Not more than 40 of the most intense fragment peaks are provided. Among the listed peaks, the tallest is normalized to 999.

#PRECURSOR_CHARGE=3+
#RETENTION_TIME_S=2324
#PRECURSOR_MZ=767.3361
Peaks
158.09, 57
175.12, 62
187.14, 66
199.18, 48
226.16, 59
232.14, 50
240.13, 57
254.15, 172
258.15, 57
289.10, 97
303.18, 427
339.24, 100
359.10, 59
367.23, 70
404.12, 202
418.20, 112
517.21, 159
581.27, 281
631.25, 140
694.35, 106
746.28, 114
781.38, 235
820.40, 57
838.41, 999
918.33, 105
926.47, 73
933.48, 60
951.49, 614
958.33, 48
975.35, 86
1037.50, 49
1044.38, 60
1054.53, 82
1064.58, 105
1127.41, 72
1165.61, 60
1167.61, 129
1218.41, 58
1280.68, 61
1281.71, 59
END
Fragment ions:
838.41 → y8
951.49 → y9
303.18 → y3
581.27 → y5
781.38 → y7
404.12 → b3
517.21 → b4
631.25 → b5
746.28 → b6
418.20 → y4
694.35 → y6
918.33 → b8
1064.58 → y10
289.10 → b2
975.35 → b9
175.12 → y1
933.48 → y9-18
1165.61 → y11
1218.41 → b11-18
158.09 → y1-17
820.40 → y8-18
240.13 → internal LGS-18
258.15 → internal LGS
232.14 → y2
Best hit: [Carbamidomethyl]-AC[Carbamidomethyl]DLNDGDGC[Carbamidomethyl]TILGSLYDAGR [very likely]
PTMs: carbamidomethylation on the N-terminus, carbamidomethylation on C2 and carbamidomethylation on C10
Explained intensity: 78%
Backbone bonds with an ion: 18 of 20
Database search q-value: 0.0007
Protein match: Putative beta-lactamase HcpC (hcpC, O25728)
Residues: 163-183
Precursor neutral mass: 2298.986 Da
Residues whose order the peaks leave open: A1-C2, G7-D8

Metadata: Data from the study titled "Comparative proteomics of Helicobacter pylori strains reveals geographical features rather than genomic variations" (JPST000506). Sample details: organism: Helicobacter pylori. Peptides were produced with trypsin as the protease.